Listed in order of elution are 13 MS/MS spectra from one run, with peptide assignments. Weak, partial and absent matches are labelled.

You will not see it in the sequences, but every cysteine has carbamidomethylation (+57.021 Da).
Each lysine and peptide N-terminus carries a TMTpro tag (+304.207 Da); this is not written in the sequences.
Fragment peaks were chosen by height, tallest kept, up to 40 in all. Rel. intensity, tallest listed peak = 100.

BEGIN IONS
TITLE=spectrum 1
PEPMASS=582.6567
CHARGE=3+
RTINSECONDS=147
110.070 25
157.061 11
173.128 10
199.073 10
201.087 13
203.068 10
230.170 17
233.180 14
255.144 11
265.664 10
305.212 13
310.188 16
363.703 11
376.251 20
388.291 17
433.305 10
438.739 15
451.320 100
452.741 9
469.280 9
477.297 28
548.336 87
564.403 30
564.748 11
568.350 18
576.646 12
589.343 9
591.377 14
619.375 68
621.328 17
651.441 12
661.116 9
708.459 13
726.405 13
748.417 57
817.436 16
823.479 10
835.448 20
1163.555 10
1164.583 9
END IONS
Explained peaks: 451.32 [y1 +K] | 564.40 [y2 +I] | 651.44 [y3 +S] | 708.46 [y4 +G] | 823.48 [y5 +D] | 376.25 [b1 +A] | 477.30 [b2 +T] | 548.34 [b3 +A] | 619.38 [b4 +A] | 748.42 [b5 +E] | 835.45 [b6 +S] | 817.44 [b6-H2O] | 1163.56 [b10-H2O] | 591.38 [a4] | 576.65 [precursor-NH3+++] | 201.09 [int AE] | 203.07 [int SD] | 305.21 [cleaved tag]
Candidates, best first:
- ATAAESSDGSIK isolated at M+1	0.99
Intensity explained: 65%

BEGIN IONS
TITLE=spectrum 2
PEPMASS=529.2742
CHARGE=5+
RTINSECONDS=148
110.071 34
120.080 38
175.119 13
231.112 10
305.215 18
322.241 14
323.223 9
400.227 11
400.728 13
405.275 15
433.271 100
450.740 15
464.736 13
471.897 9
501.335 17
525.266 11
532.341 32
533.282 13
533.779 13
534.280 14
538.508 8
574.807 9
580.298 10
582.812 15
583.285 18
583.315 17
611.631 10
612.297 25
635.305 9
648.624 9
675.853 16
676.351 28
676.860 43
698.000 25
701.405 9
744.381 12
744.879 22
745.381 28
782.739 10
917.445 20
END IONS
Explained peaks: 175.12 [y1 +R] | 400.23 [y7++] | 533.28 [y9++ +HE] | 582.81 [y10++ +V] | 675.85 [y11++ +W] | 744.38 [y12++ +H] | 611.63 [y15+++ +SEE] | 433.27 [b1 +Q] | 532.34 [b2 +V] | 405.28 [a1] | 525.27 [precursor-NH3^5] | 110.07 [Imm-H] | 120.08 [Imm-F] | 305.22 [cleaved tag] | 400.73 [y7++ isotope] | 533.78 [y9++ isotope] | 534.28 [y9++ 2nd isotope] | 583.32 [y10++ isotope] | 676.35 [y11++ isotope] | 744.88 [y12++ isotope] | 745.38 [y12++ 2nd isotope]
Candidates, best first:
- QVQFSEEHWVHESGRPVQR isolated at M+3	0.99
Intensity explained: 63%

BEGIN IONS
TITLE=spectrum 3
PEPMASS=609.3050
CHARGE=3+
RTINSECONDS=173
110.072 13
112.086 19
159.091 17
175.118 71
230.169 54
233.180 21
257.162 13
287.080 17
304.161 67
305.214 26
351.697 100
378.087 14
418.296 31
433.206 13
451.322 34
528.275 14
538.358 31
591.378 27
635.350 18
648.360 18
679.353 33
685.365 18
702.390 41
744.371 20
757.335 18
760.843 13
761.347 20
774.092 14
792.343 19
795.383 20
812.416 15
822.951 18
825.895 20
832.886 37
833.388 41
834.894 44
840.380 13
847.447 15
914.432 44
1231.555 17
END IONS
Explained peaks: 175.12 [y1 +R] | 304.16 [y2 +E] | 433.21 [y3 +E] | 702.39 [y5 +LR] | 351.70 [y5++] | 418.30 [b1 +L] | 635.35 [b3 +CG] | 795.38 [b4 +C] | 825.90 [b12++] | 685.37 [y5-NH3] | 914.43 [y8-NH3] | 378.09 [int CGC] | 528.28 [int LREE] | 112.09 [Imm-R-NH3] | 305.21 [cleaved tag]
Candidates, best first:
- LCGCVGGDLREER isolated at M+1	0.99
Intensity explained: 47%

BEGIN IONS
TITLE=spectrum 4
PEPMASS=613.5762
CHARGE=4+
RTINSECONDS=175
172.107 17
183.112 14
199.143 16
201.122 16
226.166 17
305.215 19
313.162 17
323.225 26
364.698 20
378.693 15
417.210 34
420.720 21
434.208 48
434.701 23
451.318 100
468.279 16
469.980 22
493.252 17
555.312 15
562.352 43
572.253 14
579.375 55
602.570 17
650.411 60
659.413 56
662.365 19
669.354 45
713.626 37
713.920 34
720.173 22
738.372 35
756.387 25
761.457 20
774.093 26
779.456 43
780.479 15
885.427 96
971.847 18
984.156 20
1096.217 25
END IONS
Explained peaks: 451.32 [y1 +K] | 226.17 [y1++] | 579.38 [y2 +Q] | 650.41 [y3 +A] | 779.46 [y4 +E] | 468.28 [b1 +Y] | 555.31 [b2 +S] | 669.35 [b3 +N] | 756.39 [b4 +S] | 885.43 [b5 +E] | 562.35 [y2-NH3] | 761.46 [y4-H2O] | 738.37 [b4-H2O] | 183.11 [int VT-H2O] | 199.14 [int VV] | 201.12 [int VT] | 305.22 [cleaved tag]
Candidates, best first:
- YSNSEVVTGSGRQ[+0.9840]EAQK isolated at M+2	0.85
Intensity explained: 53%

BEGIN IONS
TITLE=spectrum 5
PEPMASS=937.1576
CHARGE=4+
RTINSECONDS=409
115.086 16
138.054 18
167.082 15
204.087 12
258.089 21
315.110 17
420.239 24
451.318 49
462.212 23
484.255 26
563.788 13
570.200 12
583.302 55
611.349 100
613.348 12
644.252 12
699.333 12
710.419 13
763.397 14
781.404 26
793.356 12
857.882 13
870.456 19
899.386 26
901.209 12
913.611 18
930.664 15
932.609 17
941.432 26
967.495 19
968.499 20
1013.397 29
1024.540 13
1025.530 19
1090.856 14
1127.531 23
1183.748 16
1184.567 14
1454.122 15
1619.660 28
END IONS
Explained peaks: 451.32 [y1 +K] | 611.35 [y2 +C] | 710.42 [y3 +V] | 870.46 [y4 +C] | 967.50 [y5 +P] | 484.26 [y5++] | 420.24 [b1 +D] | 583.30 [b2 +Y] | 781.40 [b4 +PT] | 941.43 [b5 +C] | 1127.53 [b7 +VS] | 1619.66 [b11] | 763.40 [b4-H2O] | 258.09 [int PC] | 315.11 [int GPC] | 968.50 [y5 isotope]
Candidates, best first:
- DYPTCVSCGCN[+0.9840]PVGSASDEPCTGPCVCK isolated at M+2	0.80
- DYPTCVSCGCNPVGSASDEPCTGPCVCK isolated at M+3	0.10
A deamidated peptide is hard to tell from a heavier isotope of the unmodified one.

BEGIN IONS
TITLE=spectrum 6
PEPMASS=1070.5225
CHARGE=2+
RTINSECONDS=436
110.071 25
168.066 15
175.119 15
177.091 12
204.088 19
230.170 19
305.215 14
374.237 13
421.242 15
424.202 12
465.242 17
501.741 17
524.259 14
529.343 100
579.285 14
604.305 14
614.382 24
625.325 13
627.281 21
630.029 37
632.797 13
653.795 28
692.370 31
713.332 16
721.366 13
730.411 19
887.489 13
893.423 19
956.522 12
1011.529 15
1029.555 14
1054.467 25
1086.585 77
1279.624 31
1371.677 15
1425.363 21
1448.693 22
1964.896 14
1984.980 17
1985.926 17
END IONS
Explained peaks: 175.12 [y1 +R] | 529.34 [y5] | 887.49 [y9] | 1029.56 [y11 +AA] | 1086.59 [y12 +G] | 1448.69 [y15 +SCN[+0.9840]] | 465.24 [b1 +C] | 579.29 [b3 +GG] | 692.37 [b4 +L] | 1054.47 [b7 +SCN[+0.9840]] | 305.22 [cleaved tag]
Candidates, best first:
- CGGLSCN[+0.9840]GAAATADLALGR	0.80

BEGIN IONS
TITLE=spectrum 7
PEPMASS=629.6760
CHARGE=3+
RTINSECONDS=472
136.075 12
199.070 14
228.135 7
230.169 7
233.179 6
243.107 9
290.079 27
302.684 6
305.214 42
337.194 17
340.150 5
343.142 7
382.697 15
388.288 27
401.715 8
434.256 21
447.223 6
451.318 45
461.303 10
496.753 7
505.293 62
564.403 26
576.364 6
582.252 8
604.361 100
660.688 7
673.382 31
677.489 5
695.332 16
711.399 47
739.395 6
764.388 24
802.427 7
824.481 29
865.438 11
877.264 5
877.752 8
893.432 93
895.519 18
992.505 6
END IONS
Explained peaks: 451.32 [y1 +K] | 711.40 [y3 +D[-18.0106]Y] | 824.48 [y4 +L] | 895.52 [y5 +A] | 434.26 [b1 +E] | 505.29 [b2 +A] | 604.36 [b3 +V] | 764.39 [b4 +C] | 893.43 [b5 +E] | 992.51 [b6 +V] | 576.36 [a3] | 865.44 [a5] | 290.08 [int CE] | 136.08 [Imm-Y] | 305.21 [cleaved tag]
Candidates, best first:
- EAVCEVALD[-18.0106]YK	0.90
Intensity explained: 67%

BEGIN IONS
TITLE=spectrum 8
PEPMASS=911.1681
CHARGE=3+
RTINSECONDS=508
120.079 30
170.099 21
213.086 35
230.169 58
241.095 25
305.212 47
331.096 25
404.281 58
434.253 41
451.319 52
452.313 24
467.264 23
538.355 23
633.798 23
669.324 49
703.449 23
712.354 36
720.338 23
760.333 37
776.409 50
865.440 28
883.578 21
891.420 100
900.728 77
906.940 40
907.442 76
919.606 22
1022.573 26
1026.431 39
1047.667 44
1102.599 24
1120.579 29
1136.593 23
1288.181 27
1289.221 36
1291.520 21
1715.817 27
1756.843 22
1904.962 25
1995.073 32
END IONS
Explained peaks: 451.32 [y1 +K] | 919.61 [y5] | 1047.67 [y6 +Q] | 404.28 [b1 +V] | 776.41 [b4 +ENE] | 891.42 [b5 +D] | 906.94 [b10++] | 305.21 [cleaved tag] | 907.44 [b10++ isotope]
Candidates, best first:
- VENEDMN[+0.9840]KDQILLEK	0.65

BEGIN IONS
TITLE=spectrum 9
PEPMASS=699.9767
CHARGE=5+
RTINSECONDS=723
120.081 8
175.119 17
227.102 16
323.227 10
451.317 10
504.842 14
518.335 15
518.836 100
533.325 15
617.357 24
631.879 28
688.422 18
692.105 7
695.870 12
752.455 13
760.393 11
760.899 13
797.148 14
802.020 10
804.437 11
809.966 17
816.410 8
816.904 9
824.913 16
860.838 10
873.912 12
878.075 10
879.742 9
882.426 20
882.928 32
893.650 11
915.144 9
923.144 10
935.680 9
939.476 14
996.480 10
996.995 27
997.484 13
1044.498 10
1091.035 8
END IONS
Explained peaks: 175.12 [y1 +R] | 617.36 [y5] | 695.87 [y11++] | 760.39 [y12++ +E] | 824.91 [y13++ +E] | 882.43 [y14++ +D] | 996.48 [y16++ +DL] | 533.33 [b2 +LD] | 518.84 [b4++ +AK] | 631.88 [b6++ +PE] | 688.42 [b7++ +L] | 752.46 [b8++ +Q] | 809.97 [b9++ +D] | 816.41 [y13-NH3++] | 873.91 [y14-NH3++] | 227.10 [int PE] | 120.08 [Imm-F] | 760.90 [y12++ isotope] | 816.90 [y13-NH3++ isotope] | 882.93 [y14++ isotope]
Candidates, best first:
- LDAKPELQDLDEEFRENNIEIVTR isolated at M+1	0.99
Intensity explained: 63%

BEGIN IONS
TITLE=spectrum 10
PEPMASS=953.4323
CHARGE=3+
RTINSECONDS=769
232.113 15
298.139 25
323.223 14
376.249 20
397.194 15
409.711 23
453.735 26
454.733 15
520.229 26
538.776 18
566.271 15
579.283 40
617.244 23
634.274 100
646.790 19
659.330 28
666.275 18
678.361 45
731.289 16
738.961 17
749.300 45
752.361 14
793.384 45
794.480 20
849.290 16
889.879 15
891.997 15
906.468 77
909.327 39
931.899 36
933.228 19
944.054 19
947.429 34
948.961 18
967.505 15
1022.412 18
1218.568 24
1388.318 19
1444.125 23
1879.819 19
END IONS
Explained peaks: 520.23 [y4] | 634.27 [y5 +N] | 749.30 [y6 +D] | 909.33 [y7 +C] | 1022.41 [y8 +L] | 579.28 [b2 +NC] | 678.36 [b3 +V] | 793.38 [b4 +D] | 906.47 [b5 +I] | 617.24 [y5-NH3] | 731.29 [y6-H2O] | 947.43 [precursor-H2O+++]
Candidates, best first:
- NCVDINECVLN[+0.9840]SLLCDNGQCR	0.50
- NCVDIN[+0.9840]ECVLNSLLCDNGQCR	0.30
- NCVDINECVLNSLLCDNGQCR isolated at M+1	0.10
A deamidated peptide is hard to tell from a heavier isotope of the unmodified one.

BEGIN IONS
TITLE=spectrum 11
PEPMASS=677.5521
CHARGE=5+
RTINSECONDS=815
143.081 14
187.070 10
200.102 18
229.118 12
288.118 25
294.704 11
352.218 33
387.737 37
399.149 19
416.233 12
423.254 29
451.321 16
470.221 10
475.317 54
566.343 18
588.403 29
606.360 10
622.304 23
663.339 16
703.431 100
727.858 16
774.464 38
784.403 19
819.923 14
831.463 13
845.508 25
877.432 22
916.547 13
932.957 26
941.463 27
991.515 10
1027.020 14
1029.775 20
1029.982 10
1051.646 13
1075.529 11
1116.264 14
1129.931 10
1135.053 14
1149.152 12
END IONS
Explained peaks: 451.32 [y1 +K] | 566.34 [y2 +D] | 831.46 [y4 +HQ] | 416.23 [y4++] | 1075.53 [y6 +ED] | 663.34 [y8++ +HL] | 727.86 [y9++ +E] | 784.40 [y10++ +L] | 819.92 [y11++ +A] | 877.43 [y12++ +D] | 941.46 [y13++ +Q] | 475.32 [b2 +GL] | 588.40 [b3 +I] | 703.43 [b4 +D] | 774.46 [b5 +A] | 845.51 [b6 +A] | 916.55 [b7 +A] | 932.96 [y13-NH3++] | 143.08 [int AA] | 187.07 [int DA] | 200.10 [int AQ] | 229.12 [int ID] | 288.12 [int TDA]
Candidates, best first:
- GLIDAAAAQTDAVQDALEHLEDHQDK isolated at M+1	0.99
Intensity explained: 65%

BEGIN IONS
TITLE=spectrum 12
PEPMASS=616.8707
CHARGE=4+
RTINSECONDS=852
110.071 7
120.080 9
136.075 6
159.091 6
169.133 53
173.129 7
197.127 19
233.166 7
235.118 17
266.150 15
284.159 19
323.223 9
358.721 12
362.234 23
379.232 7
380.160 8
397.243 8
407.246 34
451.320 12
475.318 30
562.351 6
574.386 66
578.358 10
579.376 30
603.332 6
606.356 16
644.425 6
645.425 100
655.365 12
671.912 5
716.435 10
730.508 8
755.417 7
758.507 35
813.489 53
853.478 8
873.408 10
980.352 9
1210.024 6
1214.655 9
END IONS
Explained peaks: 451.32 [y1 +K] | 579.38 [y2 +Q] | 716.44 [y3 +H] | 358.72 [y3++] | 813.49 [y4 +P] | 407.25 [y4++] | 655.37 [y8++] | 755.42 [y10++ +SI] | 853.48 [y12++ +PV] | 362.23 [b1 +G] | 475.32 [b2 +L] | 574.39 [b3 +V] | 645.43 [b4 +A] | 758.51 [b5 +I] | 562.35 [y2-NH3] | 730.51 [a5] | 169.13 [int PV-CO] | 197.13 [int PV] | 235.12 [int PH] | 266.15 [int PVS-H2O] | 284.16 [int PVS] | 397.24 [int IPVS] | 110.07 [Imm-H] | 120.08 [Imm-F] | 136.08 [Imm-Y]
Candidates, best first:
- GLVAIPVSIFYSVPHQK isolated at M+1	0.99
Intensity explained: 83%

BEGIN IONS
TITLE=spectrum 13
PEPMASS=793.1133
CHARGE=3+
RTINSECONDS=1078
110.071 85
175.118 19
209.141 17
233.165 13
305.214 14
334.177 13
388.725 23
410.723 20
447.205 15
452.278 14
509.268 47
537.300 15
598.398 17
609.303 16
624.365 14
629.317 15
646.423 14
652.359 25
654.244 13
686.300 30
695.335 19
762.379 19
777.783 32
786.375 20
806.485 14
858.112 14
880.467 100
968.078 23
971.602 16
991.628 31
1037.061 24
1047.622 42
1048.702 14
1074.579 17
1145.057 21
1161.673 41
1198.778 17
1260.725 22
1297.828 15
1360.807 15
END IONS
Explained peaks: 175.12 [y1 +R] | 1047.62 [y9] | 1161.67 [y10 +N] | 1260.73 [y11 +V] | 452.28 [b1 +F] | 652.36 [b3 +AE] | 880.47 [b5 +VE] | 509.27 [b6++ +H] | 624.37 [a3] | 110.07 [Imm-H] | 305.21 [cleaved tag]
Candidates, best first:
- FAEVEHVVNAILFLLSDR isolated at M+1	0.85
Intensity explained: 44%

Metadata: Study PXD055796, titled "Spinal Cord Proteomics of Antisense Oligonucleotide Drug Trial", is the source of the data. Organism: Homo sapiens. Sample details: run type: fraction series; material: spinal cord tissue; extract: high-pH reversed-phase peptide fraction; fraction: 62. Digestion was done with trypsin. Peptides were fragmented with HCD and the spectra were recorded on Orbitrap Astral.